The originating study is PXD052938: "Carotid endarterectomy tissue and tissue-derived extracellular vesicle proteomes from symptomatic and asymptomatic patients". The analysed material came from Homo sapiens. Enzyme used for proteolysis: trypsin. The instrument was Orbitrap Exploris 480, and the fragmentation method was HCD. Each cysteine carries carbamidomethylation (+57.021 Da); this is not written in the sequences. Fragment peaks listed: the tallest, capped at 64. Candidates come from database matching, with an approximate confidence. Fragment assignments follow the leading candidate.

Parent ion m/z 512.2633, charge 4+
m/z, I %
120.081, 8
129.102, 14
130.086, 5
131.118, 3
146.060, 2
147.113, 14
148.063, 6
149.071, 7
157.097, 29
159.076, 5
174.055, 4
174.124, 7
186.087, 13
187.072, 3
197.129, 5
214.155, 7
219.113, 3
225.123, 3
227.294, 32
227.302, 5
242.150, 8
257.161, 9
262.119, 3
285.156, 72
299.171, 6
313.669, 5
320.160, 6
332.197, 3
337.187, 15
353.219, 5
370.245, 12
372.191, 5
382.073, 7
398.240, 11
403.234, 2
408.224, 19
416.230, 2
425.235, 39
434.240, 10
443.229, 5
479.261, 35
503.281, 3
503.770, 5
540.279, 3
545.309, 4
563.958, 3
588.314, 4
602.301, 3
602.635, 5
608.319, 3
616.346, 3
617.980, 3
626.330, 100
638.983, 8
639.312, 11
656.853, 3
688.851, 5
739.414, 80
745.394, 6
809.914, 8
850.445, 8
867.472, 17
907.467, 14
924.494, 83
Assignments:
y1 +K: 147.113
y11++: 688.851
y12++ +I: 745.394
y13++ +E: 809.914
y13+++: 540.279
y14+++ +A: 563.958
y15+++ +D: 602.301
b2 +LQ: 242.150
y1-H2O: 129.102
y1-NH3: 130.086
y6-NH3++: 372.191
y11-CH4SO++: 656.853
b2-NH3: 225.123
a2: 214.155
y15+++ 13C: 602.635
Assignment: LQDAEIARLM(+15.99)EDLDRNK (0.90)
Precursor error: +1.4 ppm
Bonds covered: 6 of 16
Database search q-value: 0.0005
From protein: Protein S100-A6 (S100A6, P06703)
Residues: 48-64
Observed mass: 2045.024 Da
Residues the ladder does not order: L1-Q2, A7-N16